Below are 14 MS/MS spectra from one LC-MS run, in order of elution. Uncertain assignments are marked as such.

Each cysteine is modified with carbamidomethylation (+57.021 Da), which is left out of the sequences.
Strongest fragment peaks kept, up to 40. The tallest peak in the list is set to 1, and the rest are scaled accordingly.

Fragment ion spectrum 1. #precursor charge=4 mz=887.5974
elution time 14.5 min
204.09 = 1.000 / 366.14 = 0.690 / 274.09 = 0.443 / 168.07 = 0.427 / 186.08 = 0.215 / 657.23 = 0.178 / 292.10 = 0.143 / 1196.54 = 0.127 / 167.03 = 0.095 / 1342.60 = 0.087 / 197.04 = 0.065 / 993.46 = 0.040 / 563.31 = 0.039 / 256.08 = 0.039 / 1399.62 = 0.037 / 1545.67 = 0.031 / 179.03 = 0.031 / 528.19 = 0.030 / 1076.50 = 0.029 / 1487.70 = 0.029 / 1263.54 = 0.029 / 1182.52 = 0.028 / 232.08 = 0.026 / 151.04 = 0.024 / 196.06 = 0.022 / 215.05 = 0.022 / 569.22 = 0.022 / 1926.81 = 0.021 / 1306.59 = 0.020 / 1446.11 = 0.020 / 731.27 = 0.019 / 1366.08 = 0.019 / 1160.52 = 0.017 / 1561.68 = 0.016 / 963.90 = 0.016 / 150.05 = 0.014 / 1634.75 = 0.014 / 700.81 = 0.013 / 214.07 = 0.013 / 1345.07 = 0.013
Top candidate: unknown
Observed mass: 3546.360 Da

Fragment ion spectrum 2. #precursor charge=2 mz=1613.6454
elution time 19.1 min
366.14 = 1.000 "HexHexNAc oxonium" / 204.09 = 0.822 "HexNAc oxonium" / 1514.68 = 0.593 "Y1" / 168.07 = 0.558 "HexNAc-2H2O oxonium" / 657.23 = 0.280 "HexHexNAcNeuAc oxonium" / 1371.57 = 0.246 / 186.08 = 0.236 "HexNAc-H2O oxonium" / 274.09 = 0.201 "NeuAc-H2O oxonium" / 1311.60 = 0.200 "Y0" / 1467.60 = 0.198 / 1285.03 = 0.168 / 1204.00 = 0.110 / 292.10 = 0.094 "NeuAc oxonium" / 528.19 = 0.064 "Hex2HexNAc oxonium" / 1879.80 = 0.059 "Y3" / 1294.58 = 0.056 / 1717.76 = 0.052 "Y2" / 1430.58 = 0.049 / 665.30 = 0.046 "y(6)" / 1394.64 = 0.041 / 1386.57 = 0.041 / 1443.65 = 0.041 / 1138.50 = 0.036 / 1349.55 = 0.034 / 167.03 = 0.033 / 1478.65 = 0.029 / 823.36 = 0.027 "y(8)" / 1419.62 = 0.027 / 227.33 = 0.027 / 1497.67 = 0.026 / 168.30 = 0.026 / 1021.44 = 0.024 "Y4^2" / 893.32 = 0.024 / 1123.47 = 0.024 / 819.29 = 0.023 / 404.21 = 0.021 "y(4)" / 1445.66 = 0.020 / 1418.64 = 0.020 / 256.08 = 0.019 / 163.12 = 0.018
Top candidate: FLNN(+1913.68)GTCTAEGK isolated at M+1, 90%
Elemental formula: C127H205N21O73S
Share of listed intensity explained: 76%
Observed mass: 3225.276 Da (M+1 peak)

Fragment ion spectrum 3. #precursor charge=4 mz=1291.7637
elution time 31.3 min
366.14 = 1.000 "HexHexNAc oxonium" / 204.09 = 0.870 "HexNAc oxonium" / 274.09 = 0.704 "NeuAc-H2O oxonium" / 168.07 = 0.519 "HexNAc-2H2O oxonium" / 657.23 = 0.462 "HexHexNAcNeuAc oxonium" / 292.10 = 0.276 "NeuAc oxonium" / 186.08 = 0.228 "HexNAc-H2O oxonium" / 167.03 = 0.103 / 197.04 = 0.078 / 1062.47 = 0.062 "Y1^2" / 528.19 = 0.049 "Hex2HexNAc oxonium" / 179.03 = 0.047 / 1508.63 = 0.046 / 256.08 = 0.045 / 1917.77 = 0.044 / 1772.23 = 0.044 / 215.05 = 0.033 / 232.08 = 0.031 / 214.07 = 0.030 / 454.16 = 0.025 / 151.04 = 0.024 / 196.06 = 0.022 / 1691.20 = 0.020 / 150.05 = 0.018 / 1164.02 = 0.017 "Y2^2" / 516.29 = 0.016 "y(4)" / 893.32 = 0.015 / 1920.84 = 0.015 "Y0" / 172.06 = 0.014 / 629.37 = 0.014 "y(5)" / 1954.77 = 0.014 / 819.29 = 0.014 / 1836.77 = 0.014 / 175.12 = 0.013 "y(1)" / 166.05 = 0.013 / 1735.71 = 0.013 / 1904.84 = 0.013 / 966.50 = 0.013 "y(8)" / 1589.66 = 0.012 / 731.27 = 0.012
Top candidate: QNQCFYNSSYLNVQR carrying about 3243 Da of N-glycan of unsettled composition, 90%
Observed mass: 5163.026 Da

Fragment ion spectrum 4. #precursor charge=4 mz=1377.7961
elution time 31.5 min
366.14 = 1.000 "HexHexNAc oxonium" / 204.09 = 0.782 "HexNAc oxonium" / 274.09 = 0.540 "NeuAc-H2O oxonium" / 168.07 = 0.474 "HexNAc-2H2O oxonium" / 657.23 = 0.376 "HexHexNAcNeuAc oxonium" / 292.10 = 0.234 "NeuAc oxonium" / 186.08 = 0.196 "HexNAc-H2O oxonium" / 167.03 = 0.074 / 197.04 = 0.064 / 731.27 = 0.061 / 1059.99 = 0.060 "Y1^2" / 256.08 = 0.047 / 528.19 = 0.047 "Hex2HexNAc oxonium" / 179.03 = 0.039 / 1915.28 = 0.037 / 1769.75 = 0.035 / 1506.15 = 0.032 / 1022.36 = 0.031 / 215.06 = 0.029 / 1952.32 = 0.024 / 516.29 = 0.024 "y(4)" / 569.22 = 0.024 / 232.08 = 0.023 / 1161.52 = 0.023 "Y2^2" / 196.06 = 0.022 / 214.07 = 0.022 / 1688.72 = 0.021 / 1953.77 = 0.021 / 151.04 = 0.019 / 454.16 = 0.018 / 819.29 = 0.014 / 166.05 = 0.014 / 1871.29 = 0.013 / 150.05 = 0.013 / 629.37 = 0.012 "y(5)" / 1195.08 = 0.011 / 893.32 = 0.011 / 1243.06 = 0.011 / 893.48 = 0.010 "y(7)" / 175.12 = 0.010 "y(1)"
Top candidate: QDQCIYNTTYLNVQR with an N-glycan of about 3592 Da, composition not settled, 90%
Observed mass: 5507.155 Da

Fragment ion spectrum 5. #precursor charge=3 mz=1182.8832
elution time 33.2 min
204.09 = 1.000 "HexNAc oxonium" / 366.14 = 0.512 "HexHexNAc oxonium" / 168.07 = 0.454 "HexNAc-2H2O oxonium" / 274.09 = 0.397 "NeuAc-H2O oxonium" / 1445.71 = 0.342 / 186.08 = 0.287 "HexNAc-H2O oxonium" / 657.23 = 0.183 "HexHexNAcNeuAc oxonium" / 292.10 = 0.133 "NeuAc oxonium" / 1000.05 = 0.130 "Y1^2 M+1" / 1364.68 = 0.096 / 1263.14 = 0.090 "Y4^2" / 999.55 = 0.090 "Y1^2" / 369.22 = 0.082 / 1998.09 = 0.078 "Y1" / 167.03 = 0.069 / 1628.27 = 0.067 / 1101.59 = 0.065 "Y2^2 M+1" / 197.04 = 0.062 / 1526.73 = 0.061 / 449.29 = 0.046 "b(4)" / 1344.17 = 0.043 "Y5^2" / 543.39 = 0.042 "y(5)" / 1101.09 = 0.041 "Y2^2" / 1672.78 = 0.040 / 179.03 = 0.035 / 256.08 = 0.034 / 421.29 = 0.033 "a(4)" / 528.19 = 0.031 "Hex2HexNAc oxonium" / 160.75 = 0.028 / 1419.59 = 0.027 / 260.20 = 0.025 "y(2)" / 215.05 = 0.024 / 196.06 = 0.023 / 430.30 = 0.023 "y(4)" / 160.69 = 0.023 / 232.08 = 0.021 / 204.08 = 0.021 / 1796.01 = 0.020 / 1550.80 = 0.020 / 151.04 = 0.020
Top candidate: VVLHPN(+1751.62)YSQVDIGLIK, 90%
Elemental formula: C150H244N26O71
Share of listed intensity explained: 77%
Observed mass: 3545.628 Da

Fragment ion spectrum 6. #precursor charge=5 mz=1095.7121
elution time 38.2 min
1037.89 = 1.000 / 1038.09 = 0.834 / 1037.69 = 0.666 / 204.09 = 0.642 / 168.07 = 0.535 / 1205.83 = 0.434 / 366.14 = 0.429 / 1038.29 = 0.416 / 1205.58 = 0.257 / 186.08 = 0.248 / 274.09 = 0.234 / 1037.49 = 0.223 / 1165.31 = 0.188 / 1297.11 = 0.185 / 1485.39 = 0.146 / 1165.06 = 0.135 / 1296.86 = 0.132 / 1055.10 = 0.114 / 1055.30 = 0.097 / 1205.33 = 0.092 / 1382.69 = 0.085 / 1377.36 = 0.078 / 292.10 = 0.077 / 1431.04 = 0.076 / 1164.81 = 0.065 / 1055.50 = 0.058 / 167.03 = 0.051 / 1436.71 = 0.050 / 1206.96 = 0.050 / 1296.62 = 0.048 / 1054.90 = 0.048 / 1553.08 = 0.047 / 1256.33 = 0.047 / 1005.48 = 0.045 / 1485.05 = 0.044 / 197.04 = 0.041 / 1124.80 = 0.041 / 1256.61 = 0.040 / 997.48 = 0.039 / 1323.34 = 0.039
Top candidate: unassigned
Observed mass: 5473.524 Da

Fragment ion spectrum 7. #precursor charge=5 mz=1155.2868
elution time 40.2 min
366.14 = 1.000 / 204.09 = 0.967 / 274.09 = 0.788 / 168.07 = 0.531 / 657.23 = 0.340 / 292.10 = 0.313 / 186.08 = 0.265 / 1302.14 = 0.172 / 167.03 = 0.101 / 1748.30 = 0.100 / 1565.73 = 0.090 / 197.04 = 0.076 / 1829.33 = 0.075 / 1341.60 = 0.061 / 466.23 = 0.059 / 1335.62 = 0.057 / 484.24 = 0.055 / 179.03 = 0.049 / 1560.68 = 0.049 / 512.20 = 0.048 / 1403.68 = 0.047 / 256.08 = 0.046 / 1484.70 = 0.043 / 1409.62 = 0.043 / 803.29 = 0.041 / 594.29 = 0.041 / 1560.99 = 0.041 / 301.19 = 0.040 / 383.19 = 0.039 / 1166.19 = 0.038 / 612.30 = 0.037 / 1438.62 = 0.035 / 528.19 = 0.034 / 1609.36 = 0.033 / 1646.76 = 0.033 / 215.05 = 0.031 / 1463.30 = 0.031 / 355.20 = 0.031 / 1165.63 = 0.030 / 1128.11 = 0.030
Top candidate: unassigned
Observed mass: 5771.398 Da

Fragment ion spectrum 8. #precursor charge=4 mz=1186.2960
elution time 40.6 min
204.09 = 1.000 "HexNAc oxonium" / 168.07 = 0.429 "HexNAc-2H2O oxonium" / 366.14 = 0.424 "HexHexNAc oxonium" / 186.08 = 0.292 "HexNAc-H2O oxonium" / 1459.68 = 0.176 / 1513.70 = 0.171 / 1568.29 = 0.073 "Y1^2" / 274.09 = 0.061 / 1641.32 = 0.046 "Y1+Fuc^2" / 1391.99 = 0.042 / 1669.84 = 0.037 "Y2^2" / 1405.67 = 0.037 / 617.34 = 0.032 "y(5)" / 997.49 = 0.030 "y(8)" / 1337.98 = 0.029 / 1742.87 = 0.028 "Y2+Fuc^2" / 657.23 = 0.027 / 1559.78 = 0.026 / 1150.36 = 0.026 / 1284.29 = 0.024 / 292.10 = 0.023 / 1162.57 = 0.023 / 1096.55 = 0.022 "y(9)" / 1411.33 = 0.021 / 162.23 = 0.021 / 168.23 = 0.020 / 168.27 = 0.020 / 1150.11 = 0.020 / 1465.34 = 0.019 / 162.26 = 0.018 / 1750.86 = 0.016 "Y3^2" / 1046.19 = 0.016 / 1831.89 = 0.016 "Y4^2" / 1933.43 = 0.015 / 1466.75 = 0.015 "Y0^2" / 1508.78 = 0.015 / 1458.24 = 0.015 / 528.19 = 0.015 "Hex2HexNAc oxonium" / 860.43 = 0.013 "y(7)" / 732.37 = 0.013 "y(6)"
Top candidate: EEQFNSTFRVVSVLTVVHQDWLNGK, glycosylated (about 1810 Da of glycan, composition uncertain), 90%
Observed mass: 4741.155 Da

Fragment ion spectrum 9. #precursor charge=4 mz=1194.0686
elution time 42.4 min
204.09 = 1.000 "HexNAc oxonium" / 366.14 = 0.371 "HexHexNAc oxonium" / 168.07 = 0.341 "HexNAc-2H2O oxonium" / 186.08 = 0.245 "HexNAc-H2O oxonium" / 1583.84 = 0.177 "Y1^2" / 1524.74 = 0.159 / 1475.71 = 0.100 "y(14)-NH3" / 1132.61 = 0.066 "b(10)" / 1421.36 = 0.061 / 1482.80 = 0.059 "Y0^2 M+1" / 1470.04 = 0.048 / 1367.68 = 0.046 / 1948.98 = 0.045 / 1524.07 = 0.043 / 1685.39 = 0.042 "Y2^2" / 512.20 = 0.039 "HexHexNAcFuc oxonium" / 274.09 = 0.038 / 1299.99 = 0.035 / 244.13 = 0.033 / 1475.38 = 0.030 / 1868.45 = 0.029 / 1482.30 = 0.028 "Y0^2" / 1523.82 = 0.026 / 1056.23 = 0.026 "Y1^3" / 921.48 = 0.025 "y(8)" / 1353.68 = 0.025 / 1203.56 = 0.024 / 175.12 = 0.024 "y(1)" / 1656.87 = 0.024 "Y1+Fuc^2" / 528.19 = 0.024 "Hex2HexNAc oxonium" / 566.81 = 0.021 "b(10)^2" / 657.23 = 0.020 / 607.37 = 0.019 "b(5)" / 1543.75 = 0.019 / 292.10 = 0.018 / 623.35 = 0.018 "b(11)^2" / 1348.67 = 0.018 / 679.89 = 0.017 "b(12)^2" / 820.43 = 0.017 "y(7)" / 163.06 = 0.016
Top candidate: LSLHRPALEDLLLGSEANLTCTLTGLR plus an N-glycan near 1810 Da; its composition is open, 90%
Observed mass: 4772.245 Da

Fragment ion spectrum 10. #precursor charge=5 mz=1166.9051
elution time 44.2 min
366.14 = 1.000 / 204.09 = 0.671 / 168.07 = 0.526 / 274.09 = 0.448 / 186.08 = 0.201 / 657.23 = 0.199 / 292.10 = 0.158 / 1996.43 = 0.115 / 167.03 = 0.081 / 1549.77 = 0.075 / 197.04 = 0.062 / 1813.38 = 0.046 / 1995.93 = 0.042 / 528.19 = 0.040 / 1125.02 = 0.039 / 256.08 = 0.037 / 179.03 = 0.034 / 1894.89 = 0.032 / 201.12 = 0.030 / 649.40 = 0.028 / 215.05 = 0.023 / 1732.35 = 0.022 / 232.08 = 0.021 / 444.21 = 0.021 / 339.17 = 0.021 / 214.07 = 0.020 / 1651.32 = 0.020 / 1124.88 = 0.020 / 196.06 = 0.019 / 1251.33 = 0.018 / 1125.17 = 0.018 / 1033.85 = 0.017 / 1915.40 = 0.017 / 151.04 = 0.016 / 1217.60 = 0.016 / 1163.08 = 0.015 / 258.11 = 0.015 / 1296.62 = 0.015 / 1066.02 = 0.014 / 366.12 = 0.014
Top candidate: none found
Observed mass: 5829.489 Da

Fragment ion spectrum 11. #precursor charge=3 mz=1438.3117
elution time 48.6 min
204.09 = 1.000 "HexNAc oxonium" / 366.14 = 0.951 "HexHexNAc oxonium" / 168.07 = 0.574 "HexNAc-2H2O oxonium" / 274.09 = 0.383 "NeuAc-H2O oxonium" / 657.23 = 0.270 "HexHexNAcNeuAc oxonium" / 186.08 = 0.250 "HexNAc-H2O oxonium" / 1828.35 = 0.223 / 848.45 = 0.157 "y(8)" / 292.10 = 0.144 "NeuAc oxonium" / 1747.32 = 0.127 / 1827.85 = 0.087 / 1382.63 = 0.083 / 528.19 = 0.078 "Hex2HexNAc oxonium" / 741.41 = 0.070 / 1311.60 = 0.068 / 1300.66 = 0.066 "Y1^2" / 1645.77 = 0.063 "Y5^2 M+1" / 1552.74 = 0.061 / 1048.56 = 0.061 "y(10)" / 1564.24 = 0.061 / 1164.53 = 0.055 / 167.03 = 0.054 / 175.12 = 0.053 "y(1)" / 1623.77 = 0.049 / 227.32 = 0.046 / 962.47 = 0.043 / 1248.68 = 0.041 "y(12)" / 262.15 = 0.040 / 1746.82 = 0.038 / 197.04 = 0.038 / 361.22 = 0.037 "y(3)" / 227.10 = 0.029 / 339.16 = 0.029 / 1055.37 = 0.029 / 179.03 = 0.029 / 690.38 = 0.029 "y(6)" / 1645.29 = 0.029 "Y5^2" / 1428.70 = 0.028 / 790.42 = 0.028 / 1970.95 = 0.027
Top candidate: GCVLLSYLN(+1913.68)ETVTVSASLESVR isolated at M+2, 90%
Elemental formula: C176H292N32O89S
Share of listed intensity explained: 76%
Observed mass: 4311.913 Da (M+2 peak)

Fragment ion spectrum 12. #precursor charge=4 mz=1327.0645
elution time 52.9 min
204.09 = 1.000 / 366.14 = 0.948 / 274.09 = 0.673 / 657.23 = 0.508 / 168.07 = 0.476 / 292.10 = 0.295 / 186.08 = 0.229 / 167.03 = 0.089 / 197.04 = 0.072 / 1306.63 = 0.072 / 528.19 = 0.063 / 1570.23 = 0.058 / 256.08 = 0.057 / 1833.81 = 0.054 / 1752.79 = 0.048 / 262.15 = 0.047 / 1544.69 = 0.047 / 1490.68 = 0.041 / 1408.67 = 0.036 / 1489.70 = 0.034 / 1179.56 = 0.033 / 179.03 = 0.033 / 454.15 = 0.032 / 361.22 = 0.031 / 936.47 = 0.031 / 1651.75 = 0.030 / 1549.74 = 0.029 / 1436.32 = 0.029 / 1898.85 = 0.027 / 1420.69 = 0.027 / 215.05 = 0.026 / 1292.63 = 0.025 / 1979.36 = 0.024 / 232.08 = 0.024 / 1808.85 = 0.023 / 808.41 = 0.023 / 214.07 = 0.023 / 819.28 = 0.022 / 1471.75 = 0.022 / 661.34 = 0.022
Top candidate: no confident match
Observed mass: 5304.229 Da

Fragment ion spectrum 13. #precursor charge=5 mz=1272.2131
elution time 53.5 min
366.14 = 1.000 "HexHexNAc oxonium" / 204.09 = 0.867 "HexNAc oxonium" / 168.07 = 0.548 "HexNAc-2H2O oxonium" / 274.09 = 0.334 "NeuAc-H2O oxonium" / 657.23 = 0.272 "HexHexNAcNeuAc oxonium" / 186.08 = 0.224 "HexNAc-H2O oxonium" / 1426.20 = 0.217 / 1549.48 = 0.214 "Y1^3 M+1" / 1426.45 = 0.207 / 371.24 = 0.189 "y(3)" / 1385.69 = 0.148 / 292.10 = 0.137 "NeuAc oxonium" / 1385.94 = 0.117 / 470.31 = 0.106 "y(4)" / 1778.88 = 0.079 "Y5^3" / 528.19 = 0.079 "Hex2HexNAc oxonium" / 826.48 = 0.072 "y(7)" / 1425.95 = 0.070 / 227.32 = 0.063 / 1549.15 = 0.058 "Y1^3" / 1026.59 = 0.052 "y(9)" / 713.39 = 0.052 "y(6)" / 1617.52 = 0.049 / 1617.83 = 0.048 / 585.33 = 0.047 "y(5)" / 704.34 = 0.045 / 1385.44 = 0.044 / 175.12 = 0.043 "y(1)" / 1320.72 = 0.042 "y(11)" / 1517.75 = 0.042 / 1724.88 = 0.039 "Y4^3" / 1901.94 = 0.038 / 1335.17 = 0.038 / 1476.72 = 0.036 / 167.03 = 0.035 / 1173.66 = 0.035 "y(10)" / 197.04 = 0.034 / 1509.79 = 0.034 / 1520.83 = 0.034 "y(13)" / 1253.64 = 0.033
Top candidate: SNHVSRTEVSSNHVLIYLDKVSN(+1913.68)QTLSLFFTVLQDVPVR isolated at M+1, 90%
Elemental formula: C271H436N60O114
Share of listed intensity explained: 78%
Observed mass: 6356.029 Da (M+1 peak)

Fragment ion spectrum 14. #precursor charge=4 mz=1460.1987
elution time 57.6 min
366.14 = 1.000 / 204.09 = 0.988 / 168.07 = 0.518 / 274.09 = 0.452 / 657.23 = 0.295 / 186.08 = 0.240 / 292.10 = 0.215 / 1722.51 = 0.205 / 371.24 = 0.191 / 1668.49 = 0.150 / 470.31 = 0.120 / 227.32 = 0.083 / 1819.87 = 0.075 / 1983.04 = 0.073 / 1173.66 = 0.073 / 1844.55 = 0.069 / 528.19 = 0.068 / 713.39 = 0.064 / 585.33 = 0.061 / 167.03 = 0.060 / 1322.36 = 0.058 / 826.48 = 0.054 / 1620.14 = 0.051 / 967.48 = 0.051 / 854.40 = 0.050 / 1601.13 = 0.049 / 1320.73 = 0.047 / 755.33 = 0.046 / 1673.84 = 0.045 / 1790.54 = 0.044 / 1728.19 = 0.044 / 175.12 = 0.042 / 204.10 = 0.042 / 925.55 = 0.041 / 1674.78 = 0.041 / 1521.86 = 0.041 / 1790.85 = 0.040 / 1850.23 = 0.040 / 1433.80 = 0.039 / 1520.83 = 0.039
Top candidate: unassigned
Observed mass: 5836.766 Da

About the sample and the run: Sample details: material: plasma. The peptides result from digestion with trypsin. Spectra were acquired by HCD fragmentation.